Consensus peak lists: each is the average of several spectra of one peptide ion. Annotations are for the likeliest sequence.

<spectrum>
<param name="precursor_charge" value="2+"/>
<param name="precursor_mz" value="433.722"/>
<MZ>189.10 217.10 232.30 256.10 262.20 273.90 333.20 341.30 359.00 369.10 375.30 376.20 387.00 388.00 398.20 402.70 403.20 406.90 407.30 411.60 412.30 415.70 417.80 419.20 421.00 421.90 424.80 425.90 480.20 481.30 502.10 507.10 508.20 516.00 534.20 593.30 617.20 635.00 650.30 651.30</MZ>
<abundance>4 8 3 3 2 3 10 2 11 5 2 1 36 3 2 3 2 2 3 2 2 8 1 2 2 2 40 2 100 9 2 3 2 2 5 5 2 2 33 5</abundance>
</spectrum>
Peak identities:
m/z 333.20: y3+ +TGR
m/z 480.20: y4+ +F
m/z 593.30: y5+ +I
m/z 650.30: y6+ +G
m/z 217.10: b2+ +DT
m/z 387.00: b4+ +GI
m/z 534.20: b5+ +F
m/z 256.10: b3-H2O+
m/z 369.10: b4-H2O+
m/z 189.10: a2+
m/z 359.00: a4+
m/z 424.80: precursor-H2O++
m/z 388.00: b4+ M+1
m/z 481.30: y4+ M+1
m/z 651.30: y6+ M+1
Proposed sequence: DTGIFTGR 0.99
Modified residues: none
Theoretical neutral mass: 865.4294 Da
Bonds covered: 4 of 7
Species: Escherichia coli
Order not shown by the fragments: D1-T2, T6-R8

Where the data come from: The sample was obtained from Escherichia coli. MS2 fragmentation method: CID. Fragment m/z values are accurate only to about 0.5.